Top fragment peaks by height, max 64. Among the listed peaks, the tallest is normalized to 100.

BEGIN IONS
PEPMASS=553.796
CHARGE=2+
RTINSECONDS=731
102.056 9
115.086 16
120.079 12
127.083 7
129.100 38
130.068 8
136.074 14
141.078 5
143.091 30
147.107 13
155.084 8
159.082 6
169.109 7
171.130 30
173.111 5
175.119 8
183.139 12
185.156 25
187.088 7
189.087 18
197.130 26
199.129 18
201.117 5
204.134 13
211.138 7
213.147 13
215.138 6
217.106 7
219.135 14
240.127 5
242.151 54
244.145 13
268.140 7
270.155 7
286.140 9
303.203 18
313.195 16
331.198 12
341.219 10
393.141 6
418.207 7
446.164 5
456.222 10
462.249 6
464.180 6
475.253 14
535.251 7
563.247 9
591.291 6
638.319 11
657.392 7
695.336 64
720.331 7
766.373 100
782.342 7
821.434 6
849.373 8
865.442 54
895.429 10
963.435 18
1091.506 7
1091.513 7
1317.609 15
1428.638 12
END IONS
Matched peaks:
ion	m/z
y2+ +GK	204.134
y3+ +V	303.203
y5+ +GD	475.253
y6+ +Y	638.319
y7+ +G	695.336
y8+ +A	766.373
y9+ +V	865.442
b3+ +AAV	242.151
b4+ +V	341.219
a2+	115.086
int(GYGD)	393.141
immonium Y	136.074
First choice: AAVVAGYGDVGK [very high]
Modified residues: none
Elemental formula: C49H79N13O16
Share of listed intensity explained: 39%
Bonds covered: 7 of 11
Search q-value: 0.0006

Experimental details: Digest: trypsin.